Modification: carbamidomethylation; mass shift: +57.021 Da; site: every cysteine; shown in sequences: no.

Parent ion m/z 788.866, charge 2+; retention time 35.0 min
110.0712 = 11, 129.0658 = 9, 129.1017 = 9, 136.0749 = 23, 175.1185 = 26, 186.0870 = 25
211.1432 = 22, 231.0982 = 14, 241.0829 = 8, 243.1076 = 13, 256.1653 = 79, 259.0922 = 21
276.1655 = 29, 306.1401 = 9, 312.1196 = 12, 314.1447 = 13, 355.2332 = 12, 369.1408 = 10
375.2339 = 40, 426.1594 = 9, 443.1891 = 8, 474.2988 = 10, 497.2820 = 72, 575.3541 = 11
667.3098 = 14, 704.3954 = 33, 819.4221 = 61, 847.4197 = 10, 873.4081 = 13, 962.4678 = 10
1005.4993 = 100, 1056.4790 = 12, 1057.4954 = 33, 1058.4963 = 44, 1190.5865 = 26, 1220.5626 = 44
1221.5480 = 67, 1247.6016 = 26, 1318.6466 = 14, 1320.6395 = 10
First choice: EEAGGQWDETVVTR
Confidence in the match: high
Other possibilities: none found
Modifications: none; Theoretical neutral mass: 1575.7165 Da; Cleavages seen: 11 of 13; Protein: RAP domain-containing protein (TGGT1_214750, S7UQF2); Residues: 842-855; Residues whose order the peaks leave open: G5-Q6
Fragment ions: 175.1185 -> y(1) | 276.1655 -> y(2) | 375.2339 -> y(3) | 474.2988 -> y(4) | 575.3541 -> y(5) | 704.3954 -> y(6) | 819.4221 -> y(7) | 1005.4993 -> y(8) | 1190.5865 -> y(10) | 1247.6016 -> y(11) | 1318.6466 -> y(12) | 259.0922 -> b(2) | 241.0829 -> b(2)-H2O | 312.1196 -> b(3)-H2O | 369.1408 -> b(4)-H2O | 426.1594 -> b(5)-H2O | 231.0982 -> a(2) | 129.0658 -> int AG | 186.0870 -> int GQ | 243.1076 -> int GGQ | 314.1447 -> int AGGQ

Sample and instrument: Sample from Toxoplasma gondii GT1. Enzymatic digestion was performed using trypsin. The mass spectrometer used for acquisition was Q Exactive Plus.